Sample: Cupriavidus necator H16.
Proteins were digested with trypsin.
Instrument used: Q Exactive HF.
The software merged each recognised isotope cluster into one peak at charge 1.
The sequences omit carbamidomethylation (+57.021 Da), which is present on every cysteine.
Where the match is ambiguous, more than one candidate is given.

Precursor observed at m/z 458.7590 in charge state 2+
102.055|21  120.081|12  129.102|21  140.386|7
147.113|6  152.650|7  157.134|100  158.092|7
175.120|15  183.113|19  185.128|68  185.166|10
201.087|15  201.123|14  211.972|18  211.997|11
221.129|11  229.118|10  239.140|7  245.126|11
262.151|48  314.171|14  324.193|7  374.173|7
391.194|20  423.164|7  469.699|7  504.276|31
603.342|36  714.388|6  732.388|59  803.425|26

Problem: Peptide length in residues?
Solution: 8 residues long.

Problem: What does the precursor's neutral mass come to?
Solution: 915.503 Da = 2 × (m/z − 1.00728).

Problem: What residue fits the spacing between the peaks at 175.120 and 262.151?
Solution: The interval measures 87.031 and matches serine (S), residue mass 87.032.

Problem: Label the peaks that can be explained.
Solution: 175.12: y1, 262.15: y2, 391.19: y3, 504.28: y4, 603.34: y5, 732.39: y6, 803.43: y7, 185.13: b2, 314.17: b3, 158.09: y1-NH3, 245.13: y2-NH3, 157.13: a2, 201.09: int. AE, 201.12: int. EV-CO, 229.12: int. EV, 102.06: imm E

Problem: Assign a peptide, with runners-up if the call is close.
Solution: LAEVLESR 99%